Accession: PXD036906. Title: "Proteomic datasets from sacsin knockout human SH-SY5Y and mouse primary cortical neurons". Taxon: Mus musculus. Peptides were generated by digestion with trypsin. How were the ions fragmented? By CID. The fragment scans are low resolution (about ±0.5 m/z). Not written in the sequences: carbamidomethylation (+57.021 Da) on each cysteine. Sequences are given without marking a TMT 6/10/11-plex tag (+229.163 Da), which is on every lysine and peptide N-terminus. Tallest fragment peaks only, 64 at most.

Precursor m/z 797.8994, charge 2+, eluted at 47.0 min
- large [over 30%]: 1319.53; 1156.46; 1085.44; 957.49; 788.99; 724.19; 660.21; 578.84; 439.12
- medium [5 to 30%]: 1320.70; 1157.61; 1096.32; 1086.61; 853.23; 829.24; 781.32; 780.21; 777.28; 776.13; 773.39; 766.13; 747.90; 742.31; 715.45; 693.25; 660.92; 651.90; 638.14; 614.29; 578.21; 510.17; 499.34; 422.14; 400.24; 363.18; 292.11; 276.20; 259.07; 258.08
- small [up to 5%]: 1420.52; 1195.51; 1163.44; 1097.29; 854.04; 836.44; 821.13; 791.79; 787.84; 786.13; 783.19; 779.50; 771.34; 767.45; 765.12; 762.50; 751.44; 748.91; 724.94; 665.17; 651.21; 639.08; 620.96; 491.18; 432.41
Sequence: GIVDQSQQAYQE
Probability: 0.99
Lower-ranked matches: nothing close
Mods: only the fixed ones
Formula: C65[13C]4H108N17[15N]O25
Calculated monoisotopic mass: 1593.7838 Da
Share of listed intensity explained: 55%
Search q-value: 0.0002
Protein's organism: Mus musculus
Peak annotations:
- 258.08: y2-H2O
- 400.24: b2
- 439.12: y3
- 499.34: b3
- 510.17: y4
- 614.29: b4
- 638.14: y5
- 639.08: y5 iso1
- 742.31: b5
- 766.13: y6
- 788.99: parent-H2O(2+)
- 829.24: b6
- 853.23: y7
- 854.04: y7 iso1
- 957.49: b7
- 1085.44: b8
- 1086.61: b8 iso1
- 1096.32: y9
- 1097.29: y9 iso1
- 1156.46: b9
- 1157.61: b9 iso1
- 1195.51: y10
- 1319.53: b10
- 1320.70: b10 iso1